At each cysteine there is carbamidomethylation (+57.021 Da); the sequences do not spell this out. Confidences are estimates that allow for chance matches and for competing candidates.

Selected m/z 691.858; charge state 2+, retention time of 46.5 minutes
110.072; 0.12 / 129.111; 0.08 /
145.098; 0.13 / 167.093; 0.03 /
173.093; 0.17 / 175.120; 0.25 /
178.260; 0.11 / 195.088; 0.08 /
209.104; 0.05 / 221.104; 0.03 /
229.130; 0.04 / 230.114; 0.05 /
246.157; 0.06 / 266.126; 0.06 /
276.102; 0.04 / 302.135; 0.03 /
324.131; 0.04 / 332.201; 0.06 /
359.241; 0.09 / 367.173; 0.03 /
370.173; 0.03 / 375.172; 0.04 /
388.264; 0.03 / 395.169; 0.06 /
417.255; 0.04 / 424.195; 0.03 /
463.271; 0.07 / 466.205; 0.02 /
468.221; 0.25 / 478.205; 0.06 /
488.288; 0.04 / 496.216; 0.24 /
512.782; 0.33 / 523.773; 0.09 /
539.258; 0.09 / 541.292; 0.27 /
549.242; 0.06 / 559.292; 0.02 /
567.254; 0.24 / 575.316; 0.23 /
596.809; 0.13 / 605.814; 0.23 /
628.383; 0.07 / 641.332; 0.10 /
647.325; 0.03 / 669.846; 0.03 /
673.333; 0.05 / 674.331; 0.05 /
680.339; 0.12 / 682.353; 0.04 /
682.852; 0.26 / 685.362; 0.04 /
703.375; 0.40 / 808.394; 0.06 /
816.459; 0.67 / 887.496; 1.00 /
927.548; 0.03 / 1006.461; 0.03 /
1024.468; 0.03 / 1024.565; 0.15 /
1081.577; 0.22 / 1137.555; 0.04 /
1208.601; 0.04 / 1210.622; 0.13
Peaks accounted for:
y1 175.120
y2 246.157
y3 359.241
y4 488.288
y5 575.316
y6 703.375
y7 816.459
y8 887.496
y9 1024.565
y9^2 512.782
y10 1081.577
y10^2 541.292
y11 1210.622
y11^2 605.814
y12^2 641.332
b2 173.093
b3 302.135
b5 496.216
b6 567.254
b7 680.339
b8 808.394
b10 1024.468
b11 1137.555
b12 1208.601
y2-17 229.130
y6-18 685.362
y11-18^2 596.809
b5-18 478.205
b6-18 549.242
b10-18 1006.461
a2 145.098
a5 468.221
a6 539.258
prec-18^2 682.852
int GH-28 167.093
int GH 195.088
int HA 209.104
int GHA 266.126
int EGH 324.131
int AEGH 395.169
H immonium 110.072
Top candidate: TAEGHALQSEIAR
Confidence: confident
Alternatives: none close
PTMs: none; Bond coverage: 12 of 12; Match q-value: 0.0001; Stretches of unproven order: none

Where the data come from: Sample: Rhizobium etli CFN 42. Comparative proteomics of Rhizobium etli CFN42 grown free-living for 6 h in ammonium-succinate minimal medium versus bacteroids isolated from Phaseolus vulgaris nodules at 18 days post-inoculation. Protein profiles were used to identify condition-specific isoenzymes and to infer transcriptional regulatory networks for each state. The sample: strain: CFN42; material: free-living cells; setting: free-living culture; time: 6 h growth; medium: minimal medium with ammonium chloride and succinate. The sample was digested using trypsin. Acquisition: HCD on LTQ.